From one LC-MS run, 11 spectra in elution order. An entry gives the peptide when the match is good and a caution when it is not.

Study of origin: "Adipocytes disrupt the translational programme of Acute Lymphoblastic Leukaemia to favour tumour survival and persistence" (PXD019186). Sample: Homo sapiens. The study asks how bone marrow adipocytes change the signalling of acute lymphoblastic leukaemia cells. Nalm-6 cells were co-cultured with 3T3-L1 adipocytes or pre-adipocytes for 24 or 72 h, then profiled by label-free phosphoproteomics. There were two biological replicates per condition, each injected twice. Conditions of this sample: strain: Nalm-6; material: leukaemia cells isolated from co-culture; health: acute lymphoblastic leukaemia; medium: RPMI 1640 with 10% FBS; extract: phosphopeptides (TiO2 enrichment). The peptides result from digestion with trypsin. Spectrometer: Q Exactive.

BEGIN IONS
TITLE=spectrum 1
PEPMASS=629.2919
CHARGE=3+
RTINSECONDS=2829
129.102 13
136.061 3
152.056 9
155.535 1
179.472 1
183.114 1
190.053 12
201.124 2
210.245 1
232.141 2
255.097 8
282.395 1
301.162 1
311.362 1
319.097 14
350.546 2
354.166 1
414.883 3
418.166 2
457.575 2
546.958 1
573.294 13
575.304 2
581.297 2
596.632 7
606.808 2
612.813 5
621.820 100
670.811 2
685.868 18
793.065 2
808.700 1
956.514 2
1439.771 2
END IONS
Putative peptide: [Acetyl]-M[Oxidation]EVKPPPGRPQPDS[Phospho]GR
Confidence: 90%
Calculated mass: 1884.8553 Da | Precursor mass error: -0.8 ppm | Bond coverage: 5 of 15 | Source protein: Heterogeneous nuclear ribonucleoprotein A3 (HNRNPA3, P51991) | Organism: Homo sapiens
Marked peaks:
  190.05 b1
  232.14 y2
  255.10 b2-CH4SO
  301.16 y3-H3PO4
  319.10 b2
  354.17 b3-CH4SO
  418.17 b3
  573.29 y11-H3PO4 2+
  596.63 precursor-H3PO4 3+
  621.82 y12-H3PO4 2+
  670.81 y12 2+
  685.87 y13-H3PO4 2+

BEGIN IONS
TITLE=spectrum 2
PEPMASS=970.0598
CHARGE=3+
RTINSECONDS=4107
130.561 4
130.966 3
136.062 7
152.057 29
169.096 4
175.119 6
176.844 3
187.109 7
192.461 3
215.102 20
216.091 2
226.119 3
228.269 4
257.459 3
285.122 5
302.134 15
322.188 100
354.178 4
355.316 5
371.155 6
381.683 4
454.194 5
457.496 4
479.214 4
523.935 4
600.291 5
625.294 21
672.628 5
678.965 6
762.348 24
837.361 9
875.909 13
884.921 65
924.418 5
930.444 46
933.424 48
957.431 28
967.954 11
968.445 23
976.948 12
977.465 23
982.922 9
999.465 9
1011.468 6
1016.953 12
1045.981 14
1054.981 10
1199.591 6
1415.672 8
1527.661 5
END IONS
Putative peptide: VDSSTNSSPS[Phospho]PQQSESLS[Phospho]PAHTSDFR
Confidence: 40%
Next best: VDSSTNSS[Phospho]PSPQQSESLS[Phospho]PAHTSDFR 30%; VDSSTNS[Phospho]SPSPQQSESLS[Phospho]PAHTSDFR 10%
Too few site-determining ions to place the modification firmly.
Marked peaks for the first candidate:
  169.10 int. PA
  175.12 y1
  187.11 a2
  215.10 b2
  226.12 int. PQ
  302.13 b3
  322.19 y2
  354.18 int. PQQ
  371.16 b4-H2O
  381.68 y6 2+
  600.29 y11-H3PO4 2+
  625.29 y5
  762.35 y6
  884.92 y16-H3PO4 2+
  930.44 y8
  999.47 y9-H3PO4
  1016.95 y18-H3PO4 2+
  1199.59 y11-H3PO4
  1415.67 y13-H3PO4

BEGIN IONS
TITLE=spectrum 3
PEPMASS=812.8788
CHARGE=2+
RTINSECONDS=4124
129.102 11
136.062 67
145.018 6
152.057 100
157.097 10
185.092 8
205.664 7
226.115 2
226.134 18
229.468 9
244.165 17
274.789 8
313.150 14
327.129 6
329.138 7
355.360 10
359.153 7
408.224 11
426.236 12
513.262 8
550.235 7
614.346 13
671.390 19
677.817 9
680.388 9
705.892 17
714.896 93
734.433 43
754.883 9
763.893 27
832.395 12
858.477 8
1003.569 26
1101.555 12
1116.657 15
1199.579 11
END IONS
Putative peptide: SPQLSLS[Phospho]PRPAS[Phospho]PK
Confidence: 85%
Calculated mass: 1623.7423 Da | Precursor mass error: +0.5 ppm | Bond coverage: 6 of 13 | Source protein: Protein Wiz (WIZ, O95785) | Organism: Homo sapiens
Marked peaks:
  129.10 y1-H2O
  157.10 a2
  185.09 b2
  244.17 y2
  313.15 b3
  408.22 b4-H2O
  426.24 b4
  513.26 b5
  734.43 y7-H3PO4
  763.89 precursor-H3PO4 2+
  832.40 y7
  1101.56 y10-H3PO4

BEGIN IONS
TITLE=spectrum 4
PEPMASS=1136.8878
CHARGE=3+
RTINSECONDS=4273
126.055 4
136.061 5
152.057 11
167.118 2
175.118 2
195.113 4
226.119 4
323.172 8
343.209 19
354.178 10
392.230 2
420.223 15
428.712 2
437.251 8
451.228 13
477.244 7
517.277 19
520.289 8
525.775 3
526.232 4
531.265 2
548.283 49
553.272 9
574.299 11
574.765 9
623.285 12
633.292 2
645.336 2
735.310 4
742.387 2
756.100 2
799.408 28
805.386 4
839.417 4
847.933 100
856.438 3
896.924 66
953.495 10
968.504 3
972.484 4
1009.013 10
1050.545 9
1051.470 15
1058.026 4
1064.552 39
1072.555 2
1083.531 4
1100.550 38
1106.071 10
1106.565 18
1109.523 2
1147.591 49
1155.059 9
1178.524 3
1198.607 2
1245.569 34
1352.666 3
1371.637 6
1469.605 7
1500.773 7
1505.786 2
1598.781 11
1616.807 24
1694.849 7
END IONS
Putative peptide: APQQQPPPQQPPPPQPPPQQPPPPPSYS[Phospho]PAR
Confidence: 75%
Next best: APQQQPPPQQPPPPQPPPQQPPPPPS[Phospho]YSPAR 10%
Too few site-determining ions to place the modification firmly.
Source protein: Heterogeneous nuclear ribonucleoprotein U-like protein 1 (HNRNPUL1, Q9BUJ2) | Organism: Homo sapiens
Marked peaks for the first candidate:
  167.12 int. PP-CO
  175.12 y1
  195.11 int. PP
  226.12 int. PQ
  323.17 int. QPP
  343.21 y3
  354.18 int. PQQ
  420.22 int. QPPP
  428.71 y8-H3PO4 2+
  451.23 int. QQPP
  477.24 y9-H3PO4 2+
  517.28 int. PPPPQ
  525.78 y10-H3PO4 2+
  526.23 y9 2+
  548.28 int. PPPQQ
  553.27 b5
  574.30 y11-H3PO4 2+
  574.77 y10 2+
  623.29 y11 2+
  633.29 b6-NH3
  645.34 int. PPPQQP
  799.41 y15-H3PO4 2+
  847.93 y16-H3PO4 2+
  856.44 y8-H3PO4
  896.92 y16 2+
  953.50 y9-H3PO4
  972.48 b9
  1009.01 y19-H3PO4 2+
  1050.55 y10-H3PO4
  1051.47 y9
  1058.03 y19 2+
  1072.56 a10
  1083.53 b10-NH3
  1100.55 b10
  1106.07 y21-H3PO4 2+
  1106.57 y21-H3PO4 2+ iso1
  1147.59 y11-H3PO4
  1155.06 y21 2+
  1245.57 y11
  1371.64 y25-NH3 2+
  1500.77 y14-H3PO4
  1598.78 b15-H2O
  1616.81 b15
  1694.85 y16-H3PO4

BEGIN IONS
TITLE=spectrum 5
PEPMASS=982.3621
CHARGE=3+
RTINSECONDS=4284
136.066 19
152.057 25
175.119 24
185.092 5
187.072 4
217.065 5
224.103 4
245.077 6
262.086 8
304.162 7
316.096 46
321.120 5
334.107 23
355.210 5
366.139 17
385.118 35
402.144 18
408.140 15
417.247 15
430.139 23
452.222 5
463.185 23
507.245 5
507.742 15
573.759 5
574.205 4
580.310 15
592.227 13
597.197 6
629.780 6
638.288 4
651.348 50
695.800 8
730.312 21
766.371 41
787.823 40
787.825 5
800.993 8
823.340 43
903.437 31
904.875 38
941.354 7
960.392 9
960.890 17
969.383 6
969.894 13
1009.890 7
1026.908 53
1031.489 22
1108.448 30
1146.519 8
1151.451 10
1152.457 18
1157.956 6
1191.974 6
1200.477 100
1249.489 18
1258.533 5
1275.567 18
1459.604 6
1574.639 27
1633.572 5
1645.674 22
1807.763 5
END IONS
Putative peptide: EGM[Oxidation]NPSYDEYADS[Phospho]DEDQHDAYLER
Confidence: 99%
Calculated mass: 2944.0655 Da | Precursor mass error: -0.3 ppm | Bond coverage: 14 of 23 | Source protein: FACT complex subunit SSRP1 (SSRP1, Q08945) | Organism: Homo sapiens
Marked peaks:
  175.12 y1
  185.09 int. PS
  187.07 b2
  245.08 int. DE
  262.09 int. M[Oxidation]N
  304.16 y2
  316.10 b3-H2O
  334.11 b3
  408.14 int. YDE
  417.25 y3
  430.14 b4-H2O
  452.22 y7 2+
  463.19 int. PSYD
  507.25 y8-H2O 2+
  507.74 y8-NH3 2+
  573.76 y9 2+
  580.31 y4
  592.23 int. PSYDE
  629.78 y10-NH3 2+
  638.29 y10 2+
  651.35 y5
  695.80 y11 2+
  730.31 y12-H3PO4 2+
  766.37 y6
  787.82 y13-H3PO4 2+
  823.34 y14-H3PO4 2+
  903.44 y7
  904.88 y15-H3PO4 2+
  969.38 y16-H3PO4 2+
  1026.91 y17-H3PO4 2+
  1031.49 y8
  1108.45 y18-H3PO4 2+
  1146.52 y9
  1200.48 y20-H3PO4 2+
  1249.49 y20 2+
  1258.53 y10-NH3
  1275.57 y10
  1459.60 y12-H3PO4
  1574.64 y13-H3PO4
  1645.67 y14-H3PO4

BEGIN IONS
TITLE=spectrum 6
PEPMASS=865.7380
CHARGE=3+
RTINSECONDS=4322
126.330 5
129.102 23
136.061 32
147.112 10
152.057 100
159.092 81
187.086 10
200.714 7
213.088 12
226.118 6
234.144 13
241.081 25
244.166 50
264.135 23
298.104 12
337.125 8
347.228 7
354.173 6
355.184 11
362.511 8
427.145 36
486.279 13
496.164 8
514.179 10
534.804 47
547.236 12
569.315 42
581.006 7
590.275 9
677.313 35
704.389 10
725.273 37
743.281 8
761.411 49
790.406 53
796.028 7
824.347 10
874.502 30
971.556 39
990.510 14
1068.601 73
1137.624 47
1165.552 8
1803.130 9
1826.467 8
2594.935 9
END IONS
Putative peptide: GAWGNNM[Oxidation]NSGLNKS[Phospho]PPLGGAQTISK
Confidence: 80%
Next best: GAWGNNM[Oxidation]NS[Phospho]GLNKSPPLGGAQTISK 5%
Too few site-determining ions to place the modification firmly.
Source protein: Friend leukemia integration 1 transcription factor (FLI1, Q01543) | Organism: Homo sapiens
Marked peaks for the first candidate:
  129.10 y1-H2O
  147.11 y1
  159.09 Imm-W
  234.14 y2
  347.23 y3
  486.28 y10 2+
  534.80 y11 2+
  569.32 y12-H3PO4 2+
  704.39 y7
  761.41 y8
  874.50 y9
  971.56 y10
  1068.60 y11
  1137.62 y12-H3PO4

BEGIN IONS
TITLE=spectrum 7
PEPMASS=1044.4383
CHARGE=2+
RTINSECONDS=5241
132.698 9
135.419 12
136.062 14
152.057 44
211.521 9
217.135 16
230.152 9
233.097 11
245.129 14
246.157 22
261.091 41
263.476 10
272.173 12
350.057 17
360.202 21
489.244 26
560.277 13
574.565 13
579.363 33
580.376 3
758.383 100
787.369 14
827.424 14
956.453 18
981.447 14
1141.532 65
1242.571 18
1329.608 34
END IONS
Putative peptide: MEVGPFSTGQES[Phospho]PTAENAR
Confidence: 99%
Calculated mass: 2086.8667 Da | Precursor mass error: -2.2 ppm | Bond coverage: 6 of 18 | Source protein: Ribosomal biogenesis protein LAS1L (LAS1L, Q9Y4W2) | Organism: Homo sapiens
Marked peaks:
  217.14 int. PF-CO
  233.10 a2
  245.13 int. PF
  246.16 y2
  261.09 b2
  360.20 y3
  489.24 y4
  560.28 y5
  758.38 y7
  787.37 y15-H3PO4 2+
  956.45 y9-H3PO4
  1141.53 y11-H3PO4
  1242.57 y12-H3PO4
  1329.61 y13-H3PO4

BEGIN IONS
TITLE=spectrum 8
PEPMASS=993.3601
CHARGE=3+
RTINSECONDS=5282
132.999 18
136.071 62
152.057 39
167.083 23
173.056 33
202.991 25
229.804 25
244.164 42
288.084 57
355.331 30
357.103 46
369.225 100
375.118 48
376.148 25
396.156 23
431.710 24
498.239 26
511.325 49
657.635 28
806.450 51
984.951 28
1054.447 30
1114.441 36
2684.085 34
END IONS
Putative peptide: DGDSYDPY[Phospho]DFS[Phospho]DTEEEM[Oxidation]PQVHTPK
Confidence: 35%
Next best: DGDSYDPYDFS[Phospho]DT[Phospho]EEEM[Oxidation]PQVHTPK 30%; DGDSYDPY[Phospho]DFSDT[Phospho]EEEM[Oxidation]PQVHTPK 20%
Too few site-determining ions to place the modification firmly.
Source protein: DNA replication licensing factor MCM3 (MCM3, P25205) | Organism: Homo sapiens
Marked peaks for the first candidate:
  173.06 b2
  244.16 y2
  288.08 b3
  357.10 b4-H2O
  375.12 b4
  376.15 int. YDP
  806.45 y7
  1114.44 y18-H3PO4 2+

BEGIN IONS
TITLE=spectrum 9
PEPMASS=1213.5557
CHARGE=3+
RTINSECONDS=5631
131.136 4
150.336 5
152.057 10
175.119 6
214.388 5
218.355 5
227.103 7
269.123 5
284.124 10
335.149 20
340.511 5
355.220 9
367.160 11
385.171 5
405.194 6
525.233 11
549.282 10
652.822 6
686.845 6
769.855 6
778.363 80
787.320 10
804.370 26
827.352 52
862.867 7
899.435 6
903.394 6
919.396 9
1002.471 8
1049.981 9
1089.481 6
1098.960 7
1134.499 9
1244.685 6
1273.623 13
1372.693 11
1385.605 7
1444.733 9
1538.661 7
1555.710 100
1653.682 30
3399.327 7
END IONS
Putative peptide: LASPSGSTSSGLEVVAPEGTSAPGGGPGTLDDS[Phospho]ATIC[Carbamidomethyl]R
Confidence: 85%
Calculated mass: 3637.6455 Da | Precursor mass error: -0.1 ppm | Bond coverage: 8 of 37 | Source protein: Transcription intermediary factor 1-beta (TRIM28, Q13263) | Organism: Homo sapiens
Marked peaks:
  175.12 y1
  227.10 int. PE
  269.12 int. PGGG
  284.12 int. PEG
  335.15 y2
  385.17 int. PEGT
  549.28 y4
  778.36 y16-H3PO4 2+
  787.32 y6
  804.37 y7-H3PO4
  827.35 y16 2+
  862.87 y17 2+
  919.40 y8-H3PO4
  1089.48 y22-H2O 2+
  1273.62 b14
  1372.69 b15
  1538.66 y15-H2O
  1555.71 y16-H3PO4
  1653.68 y16

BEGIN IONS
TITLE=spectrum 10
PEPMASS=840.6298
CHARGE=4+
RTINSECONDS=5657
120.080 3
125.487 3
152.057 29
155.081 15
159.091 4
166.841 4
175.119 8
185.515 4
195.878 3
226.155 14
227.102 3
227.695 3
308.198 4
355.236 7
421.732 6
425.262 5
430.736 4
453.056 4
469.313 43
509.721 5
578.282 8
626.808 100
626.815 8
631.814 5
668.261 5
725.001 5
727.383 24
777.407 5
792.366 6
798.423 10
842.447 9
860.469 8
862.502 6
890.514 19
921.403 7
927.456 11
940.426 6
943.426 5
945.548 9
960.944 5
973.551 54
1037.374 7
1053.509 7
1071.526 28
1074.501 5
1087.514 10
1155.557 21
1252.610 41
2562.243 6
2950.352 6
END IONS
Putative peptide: T[Phospho]PPRDLPTIPGVTS[Phospho]PSSDEPPMEASQSHLR
Confidence: 60%
Next best: T[Phospho]PPRDLPTIPGVTSPS[Phospho]SDEPPMEASQSHLR 10%; T[Phospho]PPRDLPTIPGVT[Phospho]SPSSDEPPMEASQSHLR 10%
Too few site-determining ions to place the modification firmly.
Source protein: Eukaryotic translation initiation factor 4E-binding protein 1 (EIF4EBP1, Q13541) | Organism: Homo sapiens
Marked peaks for the first candidate:
  155.08 int. PG
  175.12 y1
  227.10 int. EP
  425.26 y3
  430.74 b8-H3PO4 2+
  578.28 y10 2+
  626.81 y11 2+
  727.38 y6
  792.37 y14 2+
  798.42 y7
  860.47 b8-H3PO4
  927.46 y8
  940.43 b8-H2O
  943.43 y26 3+
  973.55 b9-H3PO4
  1053.51 b9-H2O
  1071.53 b9
  1155.56 y10
  1252.61 y11

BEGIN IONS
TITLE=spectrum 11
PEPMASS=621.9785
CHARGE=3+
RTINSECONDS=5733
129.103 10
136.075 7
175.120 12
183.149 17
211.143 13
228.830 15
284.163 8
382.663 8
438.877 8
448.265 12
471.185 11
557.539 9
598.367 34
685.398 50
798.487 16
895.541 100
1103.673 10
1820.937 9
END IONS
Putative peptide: S[Phospho]DSQASLTVPLSPQVVR
Confidence: 40%
Next best: SDS[Phospho]QASLTVPLSPQVVR 35%; SDSQAS[Phospho]LTVPLSPQVVR 10%; SDSQASLT[Phospho]VPLSPQVVR 5%
Too few site-determining ions to place the modification firmly.
Source protein: Guanine nucleotide exchange protein SMCR8 (SMCR8, Q8TEV9) | Organism: Homo sapiens
Marked peaks for the first candidate:
  175.12 y1
  183.15 int. PL-CO
  211.14 int. PL
  448.27 y8 2+
  471.19 b5-H3PO4
  598.37 y5
  685.40 y6
  798.49 y7
  895.54 y8